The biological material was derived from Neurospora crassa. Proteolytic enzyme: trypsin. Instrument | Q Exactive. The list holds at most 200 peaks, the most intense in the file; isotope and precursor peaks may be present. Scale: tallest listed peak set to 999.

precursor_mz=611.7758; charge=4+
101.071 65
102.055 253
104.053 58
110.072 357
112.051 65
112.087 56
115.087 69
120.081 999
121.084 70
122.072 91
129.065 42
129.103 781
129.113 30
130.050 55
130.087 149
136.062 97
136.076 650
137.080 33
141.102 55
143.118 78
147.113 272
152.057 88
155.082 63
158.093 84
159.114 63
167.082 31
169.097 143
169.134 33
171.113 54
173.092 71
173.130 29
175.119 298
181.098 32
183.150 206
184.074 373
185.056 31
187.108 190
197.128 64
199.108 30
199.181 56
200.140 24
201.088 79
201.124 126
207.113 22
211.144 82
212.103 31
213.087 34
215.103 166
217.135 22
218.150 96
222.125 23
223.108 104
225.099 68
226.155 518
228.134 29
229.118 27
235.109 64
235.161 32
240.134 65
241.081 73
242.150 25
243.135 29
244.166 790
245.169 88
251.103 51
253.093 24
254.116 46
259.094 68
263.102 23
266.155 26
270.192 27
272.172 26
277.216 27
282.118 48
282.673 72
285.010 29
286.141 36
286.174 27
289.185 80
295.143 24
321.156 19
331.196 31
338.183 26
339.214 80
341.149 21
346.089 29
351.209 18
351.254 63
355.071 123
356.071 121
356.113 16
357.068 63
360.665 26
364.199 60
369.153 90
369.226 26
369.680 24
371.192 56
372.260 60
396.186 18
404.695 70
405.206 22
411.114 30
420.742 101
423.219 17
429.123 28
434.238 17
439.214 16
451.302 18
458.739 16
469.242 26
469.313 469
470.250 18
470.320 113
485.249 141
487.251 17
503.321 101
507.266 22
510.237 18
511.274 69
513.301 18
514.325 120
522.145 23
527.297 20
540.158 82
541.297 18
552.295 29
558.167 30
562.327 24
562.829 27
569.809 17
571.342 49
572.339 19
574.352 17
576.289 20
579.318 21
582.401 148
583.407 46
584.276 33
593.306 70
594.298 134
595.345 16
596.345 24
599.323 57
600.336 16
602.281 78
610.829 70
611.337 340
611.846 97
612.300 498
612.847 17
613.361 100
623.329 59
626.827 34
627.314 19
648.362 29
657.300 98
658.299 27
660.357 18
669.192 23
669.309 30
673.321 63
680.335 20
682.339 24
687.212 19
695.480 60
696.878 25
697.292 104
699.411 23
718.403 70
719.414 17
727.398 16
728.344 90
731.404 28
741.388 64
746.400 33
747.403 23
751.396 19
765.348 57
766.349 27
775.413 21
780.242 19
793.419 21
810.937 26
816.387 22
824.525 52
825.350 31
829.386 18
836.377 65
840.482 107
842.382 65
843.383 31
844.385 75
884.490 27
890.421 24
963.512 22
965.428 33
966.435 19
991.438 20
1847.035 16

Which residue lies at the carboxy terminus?
Lysine, written K.

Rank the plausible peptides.
KKDDDYAEEDS[Phospho]DEELLPKPK, 99%

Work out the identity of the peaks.
| m/z | ion |
|---|---|
| 147.113 | y1 +K |
| 244.166 | y2 +P |
| 372.260 | y3 +K |
| 469.313 | y4 +P |
| 235.161 | y4(2+) |
| 582.401 | y5 +L |
| 695.480 | y6 +L |
| 824.525 | y7 +E |
| 129.103 | b2(2+) +KK |
| 487.251 | b4 +DD |
| 602.281 | b5 +D |
| 765.348 | b6 +Y |
| 836.377 | b7 +A |
| 965.428 | b8 +E |
| 130.087 | y1-NH3 |
| 226.155 | y2-H2O |
| 451.302 | y4-H2O |
| 626.827 | y11-H3PO4(2+) |
| 469.242 | b4-H2O |
| 584.276 | b5-H2O |
| 346.089 | int DDD |
| 102.055 | imm E |
| 136.076 | imm Y |
| 137.080 | imm Y+i |
| 245.169 | y2+i |
| 470.320 | y4+i |
| 583.407 | y5+i |
| 766.349 | b6+i |
| 966.435 | b8+i |

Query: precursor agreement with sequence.
That is an error of +2.5 ppm, since the calculated m/z is 611.7743.